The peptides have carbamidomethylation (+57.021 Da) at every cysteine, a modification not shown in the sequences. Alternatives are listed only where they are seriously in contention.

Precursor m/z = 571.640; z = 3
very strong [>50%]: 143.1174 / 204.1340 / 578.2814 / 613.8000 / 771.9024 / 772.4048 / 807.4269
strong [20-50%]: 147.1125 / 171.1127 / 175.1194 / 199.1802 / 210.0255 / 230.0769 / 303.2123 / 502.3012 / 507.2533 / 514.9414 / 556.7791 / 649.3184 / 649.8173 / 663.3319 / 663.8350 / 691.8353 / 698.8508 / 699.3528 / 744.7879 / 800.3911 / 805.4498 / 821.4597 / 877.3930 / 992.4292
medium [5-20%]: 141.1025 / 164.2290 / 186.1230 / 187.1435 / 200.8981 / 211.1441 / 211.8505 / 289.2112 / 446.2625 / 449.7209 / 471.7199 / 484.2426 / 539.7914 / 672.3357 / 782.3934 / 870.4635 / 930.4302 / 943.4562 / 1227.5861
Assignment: VASIDREHGFVNAIGK, 99%
PTMs: none; Theoretical neutral mass: 1711.9006 Da; Protein match: rRNA biogenesis protein RRP5 (RRP5, Q05022); Order taken from the database: S3-H8, G9-F10
Assignments: a2 143.12, y1 147.11, b2 171.11, y2-H2O 186.12, y2 204.13, y5 502.30, y14 3+ 514.94, b10 2+ 556.78, b12 2+ 663.33, b12 2+ isotope 663.84, b13 2+ 698.85, b13 2+ isotope 699.35, y14 2+ 771.90, y14 2+ isotope 772.40, y8 805.45, y15 2+ 807.43

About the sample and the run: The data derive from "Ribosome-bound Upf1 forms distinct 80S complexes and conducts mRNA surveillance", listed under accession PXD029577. Taxon: Saccharomyces cerevisiae. Recorded for this sample: method: Orbitrap Fusion Lumos, C-terminal FLAG tag dataset. Proteins were cut into peptides with trypsin.